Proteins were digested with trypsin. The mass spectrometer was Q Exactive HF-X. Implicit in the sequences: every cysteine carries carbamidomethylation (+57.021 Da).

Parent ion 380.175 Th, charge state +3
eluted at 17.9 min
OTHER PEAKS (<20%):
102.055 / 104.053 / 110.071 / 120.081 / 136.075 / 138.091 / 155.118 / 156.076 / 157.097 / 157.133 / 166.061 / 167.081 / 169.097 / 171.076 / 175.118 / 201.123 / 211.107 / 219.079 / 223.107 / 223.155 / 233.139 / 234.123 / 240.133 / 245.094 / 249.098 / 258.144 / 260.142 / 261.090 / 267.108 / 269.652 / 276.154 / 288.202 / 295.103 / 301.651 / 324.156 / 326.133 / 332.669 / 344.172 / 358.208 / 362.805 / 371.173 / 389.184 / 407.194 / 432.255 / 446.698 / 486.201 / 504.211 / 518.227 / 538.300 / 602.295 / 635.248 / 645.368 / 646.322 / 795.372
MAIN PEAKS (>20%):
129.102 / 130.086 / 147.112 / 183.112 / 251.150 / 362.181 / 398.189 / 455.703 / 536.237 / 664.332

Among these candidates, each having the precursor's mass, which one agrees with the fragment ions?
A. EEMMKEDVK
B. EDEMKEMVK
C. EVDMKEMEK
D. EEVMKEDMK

The answer is C.

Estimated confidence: 99%
Assignments:
147.112 → y1+
276.154 → y2+
407.194 → y3+
536.237 → y4+
664.332 → y5+
332.669 → y5++
795.372 → y6+
398.189 → y6++
455.703 → y7++
129.102 → y1-H2O+
130.086 → y1-NH3+
258.144 → y2-H2O+
389.184 → y3-H2O+
518.227 → y4-H2O+
646.322 → y5-H2O+
324.156 → y5-NH3++
446.698 → y7-H2O++
211.107 → b2-H2O+
326.133 → b3-H2O+
102.055 → a1+
201.123 → a2+
504.211 → internal DMKE
104.053 → Imm-M